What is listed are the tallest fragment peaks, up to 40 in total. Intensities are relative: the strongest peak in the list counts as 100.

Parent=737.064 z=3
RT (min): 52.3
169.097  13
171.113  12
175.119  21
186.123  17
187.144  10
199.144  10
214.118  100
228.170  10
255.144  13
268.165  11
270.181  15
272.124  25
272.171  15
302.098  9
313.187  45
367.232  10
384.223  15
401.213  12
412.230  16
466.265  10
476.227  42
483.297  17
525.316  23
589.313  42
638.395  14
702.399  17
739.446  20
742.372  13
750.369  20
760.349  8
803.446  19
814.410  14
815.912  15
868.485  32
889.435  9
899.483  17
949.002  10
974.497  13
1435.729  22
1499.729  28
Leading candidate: VNVVAVKPAGGGGGGGETILGM[+15.9949]PR
Match probability: 99%
Modifications: oxidation on M22
Calculated monoisotopic mass: 2208.1685 Da
Share of listed intensity explained: 80%
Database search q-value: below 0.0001
Labelled peaks:
175.119 y1
272.171 y2
476.227 y4
589.313 y5
702.399 y6
803.446 y7
1499.729 y17
750.369 y17²⁺
814.410 y18²⁺
949.002 y21²⁺
214.118 b2
313.187 b3
483.297 b5
525.316 b12²⁺
255.144 y2-NH3
412.230 y4-CH4SO
638.395 y6-CH4SO
739.446 y7-CH4SO
868.485 y8-CH4SO
1435.729 y17-CH4SO
466.265 b5-NH3
186.123 a2
169.097 internal PA
171.113 internal VA
199.144 internal VV
228.170 internal VK
270.181 internal VVA
384.223 internal NVVA

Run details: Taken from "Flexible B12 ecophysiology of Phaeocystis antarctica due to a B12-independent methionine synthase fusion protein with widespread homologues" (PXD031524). The sample is from Phaeocystis antarctica. The study examines how the Antarctic haptophyte Phaeocystis antarctica responds to a matrix of iron and vitamin B12 conditions, testing whether it requires B12. Cultures were analysed by label-free shotgun proteomics with proteogenomics, which detected a B12-independent methionine synthase fusion protein (MetE-fusion). Protease: trypsin. Data were collected on Q Exactive.